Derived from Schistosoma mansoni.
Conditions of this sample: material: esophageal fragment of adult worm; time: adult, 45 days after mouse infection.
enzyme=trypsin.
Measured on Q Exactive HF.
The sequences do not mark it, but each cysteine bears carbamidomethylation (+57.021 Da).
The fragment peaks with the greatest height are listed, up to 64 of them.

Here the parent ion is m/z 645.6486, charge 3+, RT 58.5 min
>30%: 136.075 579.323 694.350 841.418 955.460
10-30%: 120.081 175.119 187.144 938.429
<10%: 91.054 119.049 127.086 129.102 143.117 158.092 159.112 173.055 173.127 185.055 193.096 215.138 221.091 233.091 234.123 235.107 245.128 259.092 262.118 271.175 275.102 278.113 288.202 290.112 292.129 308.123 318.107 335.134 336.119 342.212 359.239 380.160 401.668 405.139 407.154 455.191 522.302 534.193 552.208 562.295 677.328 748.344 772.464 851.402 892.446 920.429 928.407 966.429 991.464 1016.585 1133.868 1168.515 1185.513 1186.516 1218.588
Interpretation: TLEEIMNLDKEDESLR (90%)
Modified residues: none
Molecular formula: C80H135N21O32S
Monoisotopic mass: 1933.9303 Da
Mass error: -3.3 ppm
Share of listed intensity explained: 10%
Bond coverage: 6 of 15
From protein: Rho GDP-dissociation inhibitor-related (G4VK76)
Position in protein: 26-41
Residues the ladder does not order: T1-L2, E3-M6, N7-L8, D9-K10, E11-S14
Explained peaks: {"y1-17": 158.092, "y1": 175.119, "a2": 187.144, "b2": 215.138, "y2-17": 271.175, "y2": 288.202, "y6": 748.344, "y8": 991.464, "y10": 1218.588}
Looks chimeric with: DGYNFDGYALR/2 at m/z 645.79, with b2 173.055, b3 336.119, y3 359.239, y4 522.302, y5 579.323, y6 694.350, y7 841.418, y8 955.460